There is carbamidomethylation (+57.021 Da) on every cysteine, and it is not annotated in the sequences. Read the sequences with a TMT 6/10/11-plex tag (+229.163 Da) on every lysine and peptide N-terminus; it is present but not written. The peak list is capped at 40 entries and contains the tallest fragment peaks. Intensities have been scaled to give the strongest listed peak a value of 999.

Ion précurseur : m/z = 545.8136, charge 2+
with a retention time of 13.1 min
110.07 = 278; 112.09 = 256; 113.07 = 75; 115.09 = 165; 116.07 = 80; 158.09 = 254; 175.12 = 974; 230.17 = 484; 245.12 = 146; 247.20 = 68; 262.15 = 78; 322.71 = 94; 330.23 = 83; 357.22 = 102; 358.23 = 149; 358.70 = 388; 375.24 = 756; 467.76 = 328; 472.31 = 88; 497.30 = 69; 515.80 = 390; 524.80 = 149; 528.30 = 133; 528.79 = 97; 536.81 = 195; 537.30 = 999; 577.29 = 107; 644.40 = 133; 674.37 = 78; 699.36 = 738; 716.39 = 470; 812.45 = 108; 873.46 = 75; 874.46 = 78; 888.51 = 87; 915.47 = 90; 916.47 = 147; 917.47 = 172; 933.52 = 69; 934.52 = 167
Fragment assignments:
ion	m/z
p-NH3++	537.30
y1	175.12
y3	375.24
b4-NH3	699.36
whole tag	230.17
b4	716.39
b4++	358.70
immonium R-NH3	112.09
y1-NH3	158.09
p-H2O++	536.81
b1	358.23
y2-NH3	245.12
b5-NH3	812.45
y5	577.29
y3-H2O	357.22
a1	330.23
y2	262.15
b2-NH3	497.30
Candidate peptides:
* QRSDLSR (very strong, 99%)
Modified residues: only the fixed ones; Matched intensity: 68%; Cleavages seen: 5 of 6; Observed mass: 1089.613 Da

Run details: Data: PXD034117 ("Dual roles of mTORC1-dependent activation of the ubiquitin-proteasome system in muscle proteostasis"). Source species: Mus musculus. Experimental condition: material: skeletal muscle. Proteins were digested with trypsin. Instrument used: Q Exactive HF.